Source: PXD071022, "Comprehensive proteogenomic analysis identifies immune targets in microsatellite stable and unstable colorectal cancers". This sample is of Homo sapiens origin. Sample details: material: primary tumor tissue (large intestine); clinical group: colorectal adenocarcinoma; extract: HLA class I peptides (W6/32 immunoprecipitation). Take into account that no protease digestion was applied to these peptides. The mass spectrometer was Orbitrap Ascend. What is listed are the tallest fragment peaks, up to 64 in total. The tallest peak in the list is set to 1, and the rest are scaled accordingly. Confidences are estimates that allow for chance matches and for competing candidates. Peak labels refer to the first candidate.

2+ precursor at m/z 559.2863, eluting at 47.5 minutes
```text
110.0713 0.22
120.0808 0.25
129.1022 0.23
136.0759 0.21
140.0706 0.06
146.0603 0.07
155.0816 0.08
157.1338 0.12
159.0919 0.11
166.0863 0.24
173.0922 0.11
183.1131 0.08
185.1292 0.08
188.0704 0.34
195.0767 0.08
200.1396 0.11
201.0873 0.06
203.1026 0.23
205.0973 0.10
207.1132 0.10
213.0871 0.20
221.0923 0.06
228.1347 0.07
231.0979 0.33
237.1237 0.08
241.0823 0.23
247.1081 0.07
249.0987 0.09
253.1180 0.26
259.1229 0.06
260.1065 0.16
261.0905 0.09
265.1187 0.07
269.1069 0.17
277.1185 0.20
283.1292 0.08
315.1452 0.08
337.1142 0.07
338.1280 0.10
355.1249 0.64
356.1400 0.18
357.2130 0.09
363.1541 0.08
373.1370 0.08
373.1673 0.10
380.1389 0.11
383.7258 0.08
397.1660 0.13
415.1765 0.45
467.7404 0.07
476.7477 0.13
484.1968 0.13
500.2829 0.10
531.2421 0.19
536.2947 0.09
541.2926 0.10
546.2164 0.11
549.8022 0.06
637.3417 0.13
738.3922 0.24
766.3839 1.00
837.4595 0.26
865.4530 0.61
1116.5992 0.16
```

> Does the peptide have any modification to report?
Modifications to report: none.

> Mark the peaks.
166.09 = y1, 253.12 = y2, 231.10 = b2, 500.28 = b4, 637.34 = b5, 766.38 = b6, 865.45 = b7, 476.75 = b8^2+, 213.09 = b2-H2O, 467.74 = b8-H2O^2+, 203.10 = a2, 738.39 = a6, 837.46 = a7, 536.29 = int. EIRH, 110.07 = Imm-H, 120.08 = Imm-F

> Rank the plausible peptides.
TEIRHEVSF
How sure: confident

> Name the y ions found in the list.
y1 and y2.

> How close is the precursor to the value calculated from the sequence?
Theory gives m/z 559.2855; the error is then +1.5 ppm.

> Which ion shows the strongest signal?
The identity of the m/z 766.3839 peak is b6: the first 6 residues (TEIRHE), charge 1+.

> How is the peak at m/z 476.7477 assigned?
The m/z 476.7477 peak is b8^2+, meaning the first 8 residues (TEIRHEVS), charge 2+.